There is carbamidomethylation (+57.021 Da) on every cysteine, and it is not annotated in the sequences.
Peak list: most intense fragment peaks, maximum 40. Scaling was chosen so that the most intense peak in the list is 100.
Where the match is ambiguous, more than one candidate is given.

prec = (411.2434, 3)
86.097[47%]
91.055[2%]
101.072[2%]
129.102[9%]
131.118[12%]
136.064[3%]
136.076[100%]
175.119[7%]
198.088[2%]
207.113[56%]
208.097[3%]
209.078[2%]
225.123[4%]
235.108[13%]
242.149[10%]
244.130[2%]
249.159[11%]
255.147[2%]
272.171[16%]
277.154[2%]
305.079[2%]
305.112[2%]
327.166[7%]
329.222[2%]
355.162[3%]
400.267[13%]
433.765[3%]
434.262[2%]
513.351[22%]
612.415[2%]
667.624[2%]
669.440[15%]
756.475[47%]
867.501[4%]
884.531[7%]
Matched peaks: 175.119 is y1 +R, 272.171 is y2 +P, 400.267 is y3 +K, 513.351 is y4 +I, 612.415 is y5 +V, 669.440 is y6 +G, 756.475 is y7 +S, 884.531 is y8 +Q, 235.108 is b2 +AY, 255.147 is y2-NH3, 867.501 is y8-NH3, 433.765 is y8-H2O 2+, 434.262 is y8-NH3 2+, 207.113 is a2, 242.149 is int. IQ, 244.130 is int. SGV, 249.159 is int. YI-CO, 277.154 is int. YI, 86.097 is immonium L/I, 101.072 is immonium Q, 136.076 is immonium Y
Candidate sequences: {"AYIQSGVIKPR": "high, 99%"}
PTMs: none; Error: -0.1 ppm; Residues the ladder does not order: A1-Y2

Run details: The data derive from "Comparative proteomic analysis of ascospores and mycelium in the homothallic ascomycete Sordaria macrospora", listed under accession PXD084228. Derived from Sordaria macrospora. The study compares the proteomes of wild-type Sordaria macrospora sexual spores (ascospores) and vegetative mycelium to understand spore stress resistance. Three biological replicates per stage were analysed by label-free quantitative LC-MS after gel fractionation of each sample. Sample conditions: genotype: wild type; medium: SWG medium. The proteins were cleaved with trypsin. MS2 spectra: HCD, acquired on Q Exactive HF.